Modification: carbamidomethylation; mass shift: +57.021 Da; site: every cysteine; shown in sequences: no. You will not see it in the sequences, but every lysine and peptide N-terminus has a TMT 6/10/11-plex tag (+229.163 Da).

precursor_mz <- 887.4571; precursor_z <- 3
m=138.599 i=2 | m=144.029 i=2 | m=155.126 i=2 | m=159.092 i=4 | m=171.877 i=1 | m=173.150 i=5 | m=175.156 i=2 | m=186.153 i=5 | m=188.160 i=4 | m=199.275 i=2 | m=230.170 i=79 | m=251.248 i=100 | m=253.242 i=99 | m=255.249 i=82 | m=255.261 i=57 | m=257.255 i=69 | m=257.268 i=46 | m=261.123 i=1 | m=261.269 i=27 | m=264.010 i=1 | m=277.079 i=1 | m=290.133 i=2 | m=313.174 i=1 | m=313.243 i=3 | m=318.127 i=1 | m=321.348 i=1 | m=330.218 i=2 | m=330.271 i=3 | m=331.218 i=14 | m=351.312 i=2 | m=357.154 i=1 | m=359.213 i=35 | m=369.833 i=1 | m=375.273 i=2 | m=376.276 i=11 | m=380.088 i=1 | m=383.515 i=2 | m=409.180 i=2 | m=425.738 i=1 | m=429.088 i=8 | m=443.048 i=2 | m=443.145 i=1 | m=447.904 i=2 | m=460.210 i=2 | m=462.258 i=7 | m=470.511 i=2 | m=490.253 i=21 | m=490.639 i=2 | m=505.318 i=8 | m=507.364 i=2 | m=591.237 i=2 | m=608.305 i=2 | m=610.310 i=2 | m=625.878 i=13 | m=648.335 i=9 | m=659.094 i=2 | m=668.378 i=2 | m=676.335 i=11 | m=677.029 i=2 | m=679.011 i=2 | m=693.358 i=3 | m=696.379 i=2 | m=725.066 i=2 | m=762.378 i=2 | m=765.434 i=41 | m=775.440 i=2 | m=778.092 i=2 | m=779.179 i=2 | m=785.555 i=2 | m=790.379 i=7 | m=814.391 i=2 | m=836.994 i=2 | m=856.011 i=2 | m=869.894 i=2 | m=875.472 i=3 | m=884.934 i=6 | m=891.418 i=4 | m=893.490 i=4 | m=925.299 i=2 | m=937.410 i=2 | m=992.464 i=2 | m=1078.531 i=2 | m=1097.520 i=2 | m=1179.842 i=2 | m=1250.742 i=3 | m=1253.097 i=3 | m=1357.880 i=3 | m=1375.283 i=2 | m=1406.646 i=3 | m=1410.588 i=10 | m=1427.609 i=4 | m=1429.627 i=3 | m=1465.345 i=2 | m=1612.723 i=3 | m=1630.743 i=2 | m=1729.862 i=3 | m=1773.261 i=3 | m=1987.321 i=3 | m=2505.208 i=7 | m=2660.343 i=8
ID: EMWNTTSSEDKQPYEK
Posterior probability: 99%
Mods: only the fixed ones
Monoisotopic mass: 2659.3408 Da
Error: +3.2 ppm
Explained intensity: 32%
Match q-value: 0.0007
Neutral mass: 2659.349 Da
Cleavage: one end was not made by the enzyme
Residues whose order the peaks leave open: S7-D10
Peak annotations: 159.092 -> imm(W), 230.170 -> intact tag, 290.133 -> internal-TTS, 331.218 -> a1, 359.213 -> b1, 376.276 -> y1, 462.258 -> a2, 490.253 -> b2, 505.318 -> y2, 625.878 -> y6^2, 648.335 -> a3, 668.378 -> y3, 676.335 -> b3, 762.378 -> a4, 765.434 -> y4, 790.379 -> b4, 875.472 -> y5-H2O, 891.418 -> b5, 893.490 -> y5, 992.464 -> b6, 1078.531 -> b14^2, 1250.742 -> y6, 1410.588 -> b10, 2660.343 -> p

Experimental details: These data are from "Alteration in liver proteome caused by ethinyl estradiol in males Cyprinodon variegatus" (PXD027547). organism=Cyprinodon variegatus. The sample: run type: fraction series; material: liver; sex: male; TMT mix: 5 ethinyl estradiol 100 ng/L pools and 5 solvent control (DMSO) pools; time: 7 days exposure. The sample was digested using trypsin. MS/MS acquired on LTQ Orbitrap Elite.